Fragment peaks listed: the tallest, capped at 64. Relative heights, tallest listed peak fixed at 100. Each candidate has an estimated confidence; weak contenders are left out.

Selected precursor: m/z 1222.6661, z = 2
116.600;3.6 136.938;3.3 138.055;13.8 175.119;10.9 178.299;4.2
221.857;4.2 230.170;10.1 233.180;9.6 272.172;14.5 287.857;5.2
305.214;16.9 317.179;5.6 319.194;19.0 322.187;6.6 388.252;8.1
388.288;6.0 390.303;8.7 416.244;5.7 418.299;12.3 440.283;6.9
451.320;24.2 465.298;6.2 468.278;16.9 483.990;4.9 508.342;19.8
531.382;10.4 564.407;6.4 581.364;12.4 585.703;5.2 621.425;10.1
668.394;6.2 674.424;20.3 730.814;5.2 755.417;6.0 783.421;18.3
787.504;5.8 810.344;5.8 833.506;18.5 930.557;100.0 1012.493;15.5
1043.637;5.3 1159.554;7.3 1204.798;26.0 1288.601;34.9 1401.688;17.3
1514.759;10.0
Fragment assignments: y1+ = 451.320 | y2+ = 508.342 | y3+ = 621.425 | y5+ = 833.506 | y6+ = 930.557 | y7+ = 1043.637 | b1+ = 468.278 | b2+ = 581.364 | b3+ = 668.394 | b4+ = 783.421 | b6+ = 1012.493 | b7+ = 1159.554 | b8+ = 1288.601 | b9+ = 1401.688 | b10+ = 1514.759 | a1+ = 440.283 | whole tag = 305.214
Putative IDs:
  [TMTpro]-YLSDNDFEILPPDIGK[TMTpro] [firm]
Mods: a TMTpro tag on the N-terminus and a TMTpro tag on K16
Share of listed intensity explained: 57%
Bonds covered: 13 of 15
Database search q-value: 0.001
Protein: Ras suppressor protein 1 (Rsu1, Q01730)
Residues: 140-155
Organism: Mus musculus
Neutral mass: 2443.318 Da
Order taken from the database: N5-D6, P12-D13

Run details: Organism(s): Mus musculus. Sample conditions: strain: C57BL/6J; genotype: wild type; mixed in run: ages 6, 15, 24 and 30 months. Cleavage enzyme: trypsin. The instrument was Orbitrap Fusion Lumos.